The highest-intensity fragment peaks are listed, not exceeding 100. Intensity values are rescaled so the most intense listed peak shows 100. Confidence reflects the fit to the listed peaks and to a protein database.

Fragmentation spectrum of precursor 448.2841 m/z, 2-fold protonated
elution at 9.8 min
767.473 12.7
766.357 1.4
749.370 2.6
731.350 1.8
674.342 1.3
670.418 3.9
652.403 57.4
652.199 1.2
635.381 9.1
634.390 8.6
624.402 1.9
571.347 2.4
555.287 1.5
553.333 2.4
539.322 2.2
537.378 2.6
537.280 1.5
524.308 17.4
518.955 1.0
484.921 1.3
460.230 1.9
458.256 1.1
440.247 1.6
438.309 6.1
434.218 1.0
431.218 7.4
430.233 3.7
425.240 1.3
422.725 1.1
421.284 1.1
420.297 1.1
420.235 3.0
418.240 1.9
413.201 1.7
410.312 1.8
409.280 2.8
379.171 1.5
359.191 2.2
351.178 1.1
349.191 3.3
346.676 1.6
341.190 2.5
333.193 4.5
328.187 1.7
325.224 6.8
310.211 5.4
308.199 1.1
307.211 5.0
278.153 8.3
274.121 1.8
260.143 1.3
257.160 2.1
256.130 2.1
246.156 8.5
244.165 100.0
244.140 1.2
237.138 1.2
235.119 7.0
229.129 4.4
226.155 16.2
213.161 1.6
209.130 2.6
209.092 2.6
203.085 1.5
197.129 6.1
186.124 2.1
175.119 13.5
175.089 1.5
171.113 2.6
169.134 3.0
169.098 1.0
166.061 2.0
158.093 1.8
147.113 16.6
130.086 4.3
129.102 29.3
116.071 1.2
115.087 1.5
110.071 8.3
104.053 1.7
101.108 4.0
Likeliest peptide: KPVIVDPK
Conf.: 0.99
Other contenders: nothing close
Modified residues: none
Calculated mass: 894.5539 Da
Mass error: -0.2 ppm
Protein's organism: Akkermansia muciniphila
Measured neutral mass: 894.554 Da
Order not shown by the fragments: none
Explained peaks: {"a1": 101.108, "y1-H2O": 129.102, "y1-NH3": 130.086, "y1": 147.113, "int(PV-CO)": 169.134, "int(PV)": 197.129, "b2-NH3": 209.130, "int(VI)": 213.161, "b2": 226.155, "y2": 244.165, "b3-H2O": 307.211, "b3-NH3": 308.199, "int(PVI)": 310.211, "b3": 325.224, "int(IVD)": 328.187, "y3": 359.191, "int(PVIV)": 409.280, "a4": 410.312, "b4-H2O": 420.297, "b4-NH3": 421.284, "int(IVDP)": 425.240, "b4": 438.309, "y4-H2O": 440.247, "y4": 458.256, "int(PVIVD)": 524.308, "b5": 537.378, "y5-H2O": 553.333, "y5": 571.347, "b6-H2O": 634.390, "b6-NH3": 635.381, "b6": 652.403, "y6": 670.418, "y7": 767.473}

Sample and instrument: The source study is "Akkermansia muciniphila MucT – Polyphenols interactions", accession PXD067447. Material from Akkermansia muciniphila ATCC BAA-835 was analysed. Sample details: strain: MucT (ATCC BAA-835); material: cells; medium: basal medium; treatment: vehicle control; time: 21 h. Digestion of the proteins employed trypsin. Instrument used: Orbitrap Exploris 480. Fragmentation used: HCD.